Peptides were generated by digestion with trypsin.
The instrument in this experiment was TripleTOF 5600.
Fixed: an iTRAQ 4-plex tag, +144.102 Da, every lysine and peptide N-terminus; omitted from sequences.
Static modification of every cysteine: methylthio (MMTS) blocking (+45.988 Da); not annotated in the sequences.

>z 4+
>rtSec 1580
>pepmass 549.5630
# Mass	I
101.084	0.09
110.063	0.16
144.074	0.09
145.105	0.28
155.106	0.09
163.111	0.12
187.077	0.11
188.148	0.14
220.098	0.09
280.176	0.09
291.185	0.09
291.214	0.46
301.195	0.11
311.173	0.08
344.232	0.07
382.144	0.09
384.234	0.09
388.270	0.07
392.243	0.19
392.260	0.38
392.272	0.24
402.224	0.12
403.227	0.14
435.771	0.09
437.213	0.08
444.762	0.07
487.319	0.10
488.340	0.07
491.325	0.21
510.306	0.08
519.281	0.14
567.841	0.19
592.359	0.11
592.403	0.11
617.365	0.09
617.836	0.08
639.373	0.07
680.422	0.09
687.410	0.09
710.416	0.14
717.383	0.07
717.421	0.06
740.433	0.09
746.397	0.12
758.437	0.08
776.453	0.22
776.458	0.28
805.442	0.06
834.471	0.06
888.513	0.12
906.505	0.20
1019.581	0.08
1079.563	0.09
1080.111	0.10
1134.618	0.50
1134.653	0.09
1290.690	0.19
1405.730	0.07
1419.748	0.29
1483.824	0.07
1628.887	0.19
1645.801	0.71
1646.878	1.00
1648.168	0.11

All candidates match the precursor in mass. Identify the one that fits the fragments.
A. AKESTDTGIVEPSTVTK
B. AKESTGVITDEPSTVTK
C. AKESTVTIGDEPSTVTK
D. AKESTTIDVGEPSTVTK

Final answer: D, AKESTTIDVGEPSTVTK. Matched b and y fragment ions: 8 for A, 9 for B, 8 for C and 12 for D.

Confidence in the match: confident
Assignments:
- y1 +K, 291.214
- y2 +T, 392.260
- y3 +V, 491.325
- y6 +PST, 776.458
- y13++, 746.397
- b2 +AK, 488.340
- b5++ +EST, 403.227
- b6 +T, 906.505
- b7 +I, 1019.581
- b7++, 510.306
- b8 +D, 1134.618
- b10 +VG, 1290.690
- b11 +E, 1419.748
- y6-H2O, 758.437
- a1, 188.148